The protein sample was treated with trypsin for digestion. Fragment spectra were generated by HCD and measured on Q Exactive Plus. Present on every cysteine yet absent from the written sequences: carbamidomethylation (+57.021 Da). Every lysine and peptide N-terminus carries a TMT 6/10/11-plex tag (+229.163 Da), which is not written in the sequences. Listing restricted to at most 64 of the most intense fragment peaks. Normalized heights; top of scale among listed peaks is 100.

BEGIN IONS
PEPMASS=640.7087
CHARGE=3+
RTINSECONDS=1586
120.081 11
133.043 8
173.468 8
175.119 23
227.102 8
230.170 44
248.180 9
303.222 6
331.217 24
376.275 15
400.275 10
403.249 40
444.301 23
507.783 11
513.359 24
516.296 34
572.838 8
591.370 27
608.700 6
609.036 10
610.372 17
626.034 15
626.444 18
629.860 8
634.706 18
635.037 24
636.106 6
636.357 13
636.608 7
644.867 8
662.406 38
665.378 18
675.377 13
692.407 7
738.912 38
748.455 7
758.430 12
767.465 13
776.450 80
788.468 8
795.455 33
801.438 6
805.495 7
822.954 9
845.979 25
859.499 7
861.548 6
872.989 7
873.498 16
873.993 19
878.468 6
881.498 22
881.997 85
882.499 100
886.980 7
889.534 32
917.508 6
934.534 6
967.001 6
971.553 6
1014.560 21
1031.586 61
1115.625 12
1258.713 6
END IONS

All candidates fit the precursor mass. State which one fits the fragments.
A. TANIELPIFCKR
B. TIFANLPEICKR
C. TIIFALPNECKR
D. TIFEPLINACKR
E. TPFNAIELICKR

Answer: B
Count of matched b and y ions: 7 for A, 21 for B, 7 for C, 9 for D and 8 for E.

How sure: 99%
Peak assignments: 120.081 -> immonium F, 133.043 -> immonium C(cam), 175.119 -> y1, 227.102 -> internal-PE, 230.170 -> intact tag, 303.222 -> a1, 331.217 -> b1, 403.249 -> y4^2, 444.301 -> b2, 507.783 -> y6-NH3^2, 516.296 -> y6^2, 572.838 -> y7^2, 591.370 -> b3, 629.860 -> y8^2, 634.706 -> precursor-H2O^3, 635.037 -> precursor-NH3^3, 662.406 -> b4, 665.378 -> y9^2, 675.377 -> y3-NH3, 692.407 -> y3, 738.912 -> y10^2, 748.455 -> a5, 776.450 -> b5, 788.468 -> y4-NH3, 795.455 -> y11^2, 805.495 -> y4, 873.498 -> b11^2, 873.993 -> b11^2 13C, 889.534 -> b6, 917.508 -> y5-NH3, 934.534 -> y5, 1014.560 -> y6-NH3, 1031.586 -> y6, 1115.625 -> b8, 1258.713 -> y8